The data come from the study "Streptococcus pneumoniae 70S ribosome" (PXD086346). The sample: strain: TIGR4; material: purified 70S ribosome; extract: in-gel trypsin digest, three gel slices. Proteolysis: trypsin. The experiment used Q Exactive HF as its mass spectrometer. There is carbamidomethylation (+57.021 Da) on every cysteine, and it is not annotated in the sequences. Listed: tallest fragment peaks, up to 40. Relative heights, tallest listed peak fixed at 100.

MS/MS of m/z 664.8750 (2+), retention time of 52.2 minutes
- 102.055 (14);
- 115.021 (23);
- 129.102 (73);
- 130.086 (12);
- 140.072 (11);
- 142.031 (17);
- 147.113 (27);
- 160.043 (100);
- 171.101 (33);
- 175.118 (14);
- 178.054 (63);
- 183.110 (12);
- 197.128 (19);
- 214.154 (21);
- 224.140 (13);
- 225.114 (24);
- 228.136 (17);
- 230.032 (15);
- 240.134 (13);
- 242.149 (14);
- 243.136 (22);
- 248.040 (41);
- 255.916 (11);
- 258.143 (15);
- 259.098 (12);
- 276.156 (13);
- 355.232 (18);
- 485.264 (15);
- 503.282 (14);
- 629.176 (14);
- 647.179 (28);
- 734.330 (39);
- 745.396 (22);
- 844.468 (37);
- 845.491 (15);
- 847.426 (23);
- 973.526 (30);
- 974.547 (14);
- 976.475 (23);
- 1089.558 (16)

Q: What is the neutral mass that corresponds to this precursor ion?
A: The value is 1327.735 Da, the product of (m/z − 1.00728) and 2.

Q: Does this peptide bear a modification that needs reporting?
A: No reportable modification.

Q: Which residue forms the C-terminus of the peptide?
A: Lysine, i.e. K.

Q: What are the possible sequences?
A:
1. INKEVIENLEK [99%]

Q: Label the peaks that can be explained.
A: 147.113 is y1, 276.156 is y2, 503.282 is y4, 745.396 is y6, 844.468 is y7, 973.526 is y8, 228.136 is b2, 485.264 is b4, 129.102 is y1-H2O, 130.086 is y1-NH3, 258.143 is y2-H2O, 102.055 is immonium E
Further peaks fit a co-eluting peptide: QLLEISQETNR/2 at m/z 665.85, with 175.118 is y1, 242.149 is b2, 355.232 is b3, 847.426 is y7, 976.475 is y8, 1089.558 is y9